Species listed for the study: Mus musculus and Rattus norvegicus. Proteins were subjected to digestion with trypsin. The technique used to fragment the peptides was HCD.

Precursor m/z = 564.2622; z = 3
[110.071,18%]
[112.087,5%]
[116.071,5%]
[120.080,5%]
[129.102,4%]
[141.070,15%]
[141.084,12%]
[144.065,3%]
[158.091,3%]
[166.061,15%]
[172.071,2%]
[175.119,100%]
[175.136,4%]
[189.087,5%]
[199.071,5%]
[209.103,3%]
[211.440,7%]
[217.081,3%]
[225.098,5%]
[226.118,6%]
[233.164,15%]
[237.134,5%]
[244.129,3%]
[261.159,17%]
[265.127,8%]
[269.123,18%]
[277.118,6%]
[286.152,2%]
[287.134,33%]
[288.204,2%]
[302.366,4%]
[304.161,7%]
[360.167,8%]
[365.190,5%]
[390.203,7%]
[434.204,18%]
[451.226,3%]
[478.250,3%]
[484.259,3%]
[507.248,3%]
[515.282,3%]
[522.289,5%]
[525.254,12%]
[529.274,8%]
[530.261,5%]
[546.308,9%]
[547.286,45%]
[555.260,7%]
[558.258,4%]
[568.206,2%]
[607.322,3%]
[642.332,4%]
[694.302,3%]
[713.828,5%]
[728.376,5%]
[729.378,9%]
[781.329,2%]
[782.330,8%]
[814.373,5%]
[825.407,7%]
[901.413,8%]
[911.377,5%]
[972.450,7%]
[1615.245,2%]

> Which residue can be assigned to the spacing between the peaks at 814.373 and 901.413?
Here the gap is 87.040, a match for serine (S) with its residue mass of 87.032.

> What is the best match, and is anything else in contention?
1) (fo)-HVMSVHASGDASHTAR 85%

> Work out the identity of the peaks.
175.119 y_1, 110.071 imm. H, 166.061 b_1, 901.413 y_9, 265.127 b_2, 360.167 b_6++, 555.260 y_11++, 972.450 y_10, 237.134 a_2, 713.828 y_14++, 112.087 imm. R-NH3, 814.373 y_8, 642.332 y_6, 558.258 p-H2O+++, 158.091 y_1-NH3, 484.259 y_4, 286.152 y_5++

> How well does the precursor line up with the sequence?
Referenced to the computed m/z of 564.2620, the error is +0.4 ppm.